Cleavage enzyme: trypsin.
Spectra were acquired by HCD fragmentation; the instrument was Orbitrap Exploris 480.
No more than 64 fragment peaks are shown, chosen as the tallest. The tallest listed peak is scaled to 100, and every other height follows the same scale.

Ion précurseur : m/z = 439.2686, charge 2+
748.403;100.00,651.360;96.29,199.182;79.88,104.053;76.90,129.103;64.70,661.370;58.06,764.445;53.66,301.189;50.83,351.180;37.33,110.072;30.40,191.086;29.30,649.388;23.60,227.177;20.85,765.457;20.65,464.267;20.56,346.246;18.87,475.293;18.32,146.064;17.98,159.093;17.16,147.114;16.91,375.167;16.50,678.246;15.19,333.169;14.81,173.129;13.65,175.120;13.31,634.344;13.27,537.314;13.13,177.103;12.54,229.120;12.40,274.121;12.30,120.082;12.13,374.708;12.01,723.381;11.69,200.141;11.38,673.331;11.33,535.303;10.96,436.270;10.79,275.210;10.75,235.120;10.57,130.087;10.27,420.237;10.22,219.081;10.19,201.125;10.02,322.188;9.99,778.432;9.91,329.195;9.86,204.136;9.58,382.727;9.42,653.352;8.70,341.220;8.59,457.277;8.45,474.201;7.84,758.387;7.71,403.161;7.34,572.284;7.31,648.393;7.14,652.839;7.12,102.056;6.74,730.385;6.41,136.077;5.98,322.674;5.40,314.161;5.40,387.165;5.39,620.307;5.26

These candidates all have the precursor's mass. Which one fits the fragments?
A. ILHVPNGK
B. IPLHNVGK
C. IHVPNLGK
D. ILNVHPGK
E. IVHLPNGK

Best fit: D
Totals of matched b and y ions: 6 for A, 4 for B, 4 for C, 9 for D and 4 for E.

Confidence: 99%
Fragment assignments:
110.072 immonium H
129.103 y1-H2O
130.087 y1-NH3
147.114 y1
199.182 a2
204.136 y2
227.177 b2
301.189 y3
329.195 b6-NH3++
341.220 b3
351.180 NVH internal
382.727 y7++
420.237 y4-H2O
464.267 LNVH internal
537.314 y5
651.360 y6
764.445 y7